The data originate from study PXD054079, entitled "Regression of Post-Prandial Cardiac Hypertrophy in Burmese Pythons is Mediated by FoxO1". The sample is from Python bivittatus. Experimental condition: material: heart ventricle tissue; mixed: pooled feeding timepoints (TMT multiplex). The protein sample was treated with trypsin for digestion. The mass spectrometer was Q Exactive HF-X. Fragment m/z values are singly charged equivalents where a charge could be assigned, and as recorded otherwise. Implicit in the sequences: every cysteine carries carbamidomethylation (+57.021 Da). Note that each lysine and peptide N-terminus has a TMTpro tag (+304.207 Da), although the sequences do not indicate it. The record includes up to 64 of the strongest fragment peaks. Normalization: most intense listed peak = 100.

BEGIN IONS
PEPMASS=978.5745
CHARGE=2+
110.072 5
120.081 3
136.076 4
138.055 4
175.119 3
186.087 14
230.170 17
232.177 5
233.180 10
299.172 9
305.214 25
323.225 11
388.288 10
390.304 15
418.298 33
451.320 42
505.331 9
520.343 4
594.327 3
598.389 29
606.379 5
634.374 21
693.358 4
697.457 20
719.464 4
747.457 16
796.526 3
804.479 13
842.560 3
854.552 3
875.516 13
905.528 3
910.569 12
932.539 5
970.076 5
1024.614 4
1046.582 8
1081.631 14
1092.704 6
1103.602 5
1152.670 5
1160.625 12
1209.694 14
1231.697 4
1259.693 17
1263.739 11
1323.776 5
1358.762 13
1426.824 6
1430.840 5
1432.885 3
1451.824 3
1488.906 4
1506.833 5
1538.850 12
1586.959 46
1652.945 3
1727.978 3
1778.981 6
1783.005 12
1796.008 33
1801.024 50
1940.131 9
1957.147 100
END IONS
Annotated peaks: 451.320 y1 +K, 598.389 y2 +F, 697.457 y3 +V, 796.526 y4 +V, 910.569 y6 +GG, 1024.614 y7 +N, 1081.631 y8 +G, 1152.670 y9 +A, 1209.694 y10 +G, 1451.824 y12 +EL, 1538.850 y13 +S, 418.298 b1 +I, 505.331 b2 +S, 634.374 b3 +E, 747.457 b4 +L, 804.479 b5 +G, 875.516 b6 +A, 932.539 b7 +G, 1046.582 b8 +N, 1103.602 b9 +G, 1160.625 b10 +G, 1259.693 b11 +V, 1358.762 b12 +V, 390.304 a1, 606.379 a3, 719.464 a4, 1231.697 a11, 186.087 internal-GAG, 299.172 internal-LGAG, 120.081 F immonium, 305.214 tag ion
Candidate: ISELGAGNGGVVFK [99%]
Modifications: only the fixed ones; Precursor mass error: +0.4 ppm; Matched intensity: 50%; Bond coverage: 13 of 13; Source protein: Dual specificity mitogen-activated protein kinase kinase 1 (MAP2K1, A0A9F2N1K7); Protein positions: 48-61; Stretches of unproven order: none